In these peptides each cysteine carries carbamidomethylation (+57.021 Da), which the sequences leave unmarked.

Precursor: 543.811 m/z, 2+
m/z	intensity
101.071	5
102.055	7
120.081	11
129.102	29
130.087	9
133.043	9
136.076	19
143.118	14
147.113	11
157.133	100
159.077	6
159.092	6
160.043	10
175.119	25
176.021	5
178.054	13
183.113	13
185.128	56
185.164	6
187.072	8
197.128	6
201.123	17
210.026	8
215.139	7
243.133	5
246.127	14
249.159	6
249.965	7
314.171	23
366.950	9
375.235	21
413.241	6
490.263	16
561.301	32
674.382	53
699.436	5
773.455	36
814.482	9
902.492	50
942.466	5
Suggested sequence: AIEVLADSIR
Est. probability: 99%
PTMs: none | Chemical formula: C47H83N13O16 | Matched intensity: 69% | Bonds covered: 7 of 9 | Observed mass: 1085.607 Da
Fragment annotation: immonium E 102.055, a2 157.133, int(AD-CO) 159.077, y1 175.119, int(SI-H2O) 183.113, b2 185.128, int(AD) 187.072, int(SI) 201.123, int(IE-CO) 215.139, int(IE) 243.133, b3 314.171, y3 375.235, b4 413.241, y4 490.263, y5 561.301, y6 674.382, y7 773.455, y8 902.492

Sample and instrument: Enzymatic digestion was performed using trypsin. The mass spectrometer was Orbitrap Fusion. Fragment m/z values are singly charged equivalents where a charge could be assigned, and as recorded otherwise.